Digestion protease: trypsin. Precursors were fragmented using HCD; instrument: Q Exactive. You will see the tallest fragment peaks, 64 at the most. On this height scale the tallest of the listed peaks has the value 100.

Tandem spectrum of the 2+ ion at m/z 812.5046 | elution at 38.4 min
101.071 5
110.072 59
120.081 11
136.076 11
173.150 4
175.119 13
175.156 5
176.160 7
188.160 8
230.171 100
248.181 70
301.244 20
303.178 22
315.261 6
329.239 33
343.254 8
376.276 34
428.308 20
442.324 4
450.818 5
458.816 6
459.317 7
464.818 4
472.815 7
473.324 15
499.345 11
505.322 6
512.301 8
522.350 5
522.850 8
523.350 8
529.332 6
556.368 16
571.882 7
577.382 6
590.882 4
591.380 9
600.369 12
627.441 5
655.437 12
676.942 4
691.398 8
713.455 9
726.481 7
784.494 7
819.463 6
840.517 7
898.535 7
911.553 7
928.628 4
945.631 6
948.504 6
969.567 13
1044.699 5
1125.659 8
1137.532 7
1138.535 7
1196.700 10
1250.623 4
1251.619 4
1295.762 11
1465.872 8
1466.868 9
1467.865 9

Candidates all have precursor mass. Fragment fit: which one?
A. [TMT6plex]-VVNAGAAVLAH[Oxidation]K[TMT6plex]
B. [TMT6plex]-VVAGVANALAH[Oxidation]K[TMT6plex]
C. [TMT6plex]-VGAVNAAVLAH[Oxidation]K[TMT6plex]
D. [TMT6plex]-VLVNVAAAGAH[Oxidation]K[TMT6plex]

[TMT6plex]-VVAGVANALAH[Oxidation]K[TMT6plex], candidate B.

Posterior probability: 90%
Interpreted peaks: y1 at 376.28, y2 at 529.33, y3 at 600.37, y4 at 713.46, y5 at 784.49, y6 at 898.54, y7 at 969.57, y9 at 1125.66, y10 at 1196.70, y11 at 1295.76, b1 at 329.24, b2 at 428.31, b3 at 499.35, b4 at 556.37, b5 at 655.44, b6 at 726.48, b7 at 840.52, b8 at 911.55, y2-17 at 512.30, a1 at 301.24, a5 at 627.44, Imm-H at 110.07, intact tag at 230.17